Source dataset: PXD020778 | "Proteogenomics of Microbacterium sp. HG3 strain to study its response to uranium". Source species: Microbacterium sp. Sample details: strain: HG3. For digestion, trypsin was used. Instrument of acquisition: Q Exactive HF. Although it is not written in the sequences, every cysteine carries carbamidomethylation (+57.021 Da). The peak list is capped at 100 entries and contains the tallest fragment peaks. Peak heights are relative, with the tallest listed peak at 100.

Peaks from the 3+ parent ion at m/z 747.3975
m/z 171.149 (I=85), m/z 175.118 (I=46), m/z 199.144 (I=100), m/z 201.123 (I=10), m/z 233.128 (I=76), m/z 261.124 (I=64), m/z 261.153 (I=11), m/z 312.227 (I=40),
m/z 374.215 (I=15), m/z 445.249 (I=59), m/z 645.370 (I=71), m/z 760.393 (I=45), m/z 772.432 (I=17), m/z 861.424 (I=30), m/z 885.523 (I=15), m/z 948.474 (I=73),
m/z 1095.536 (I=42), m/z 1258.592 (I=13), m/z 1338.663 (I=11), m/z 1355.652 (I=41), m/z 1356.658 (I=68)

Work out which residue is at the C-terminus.
Arginine, R.

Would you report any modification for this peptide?
The answer is no.

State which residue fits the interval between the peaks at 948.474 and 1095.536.
With a residue mass of 147.068, phenylalanine (F) matches the gap of 147.062.

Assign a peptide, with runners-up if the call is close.
VVIFGAGAGLPYFSTDTVAAQR (confidence 99%)

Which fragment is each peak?
175.118 is y1, 374.215 is y3, 445.249 is y4, 645.370 is y6, 760.393 is y7, 948.474 is y9, 1095.536 is y10, 1258.592 is y11, 1355.652 is y12, 199.144 is b2, 312.227 is b3, 772.432 is b9, 885.523 is b10, 171.149 is a2, 201.123 is int. TV, 233.128 is int. PY-CO, 261.124 is int. PY, 1356.658 is y12 iso1

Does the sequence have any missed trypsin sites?
Zero missed sites.

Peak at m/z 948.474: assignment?
The peak at m/z 948.474 is y9: the last 9 residues (STDTVAAQR), charge 1+.

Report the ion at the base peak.
Peak m/z 199.144 -> b2: the first 2 residues (VV), charge 1+.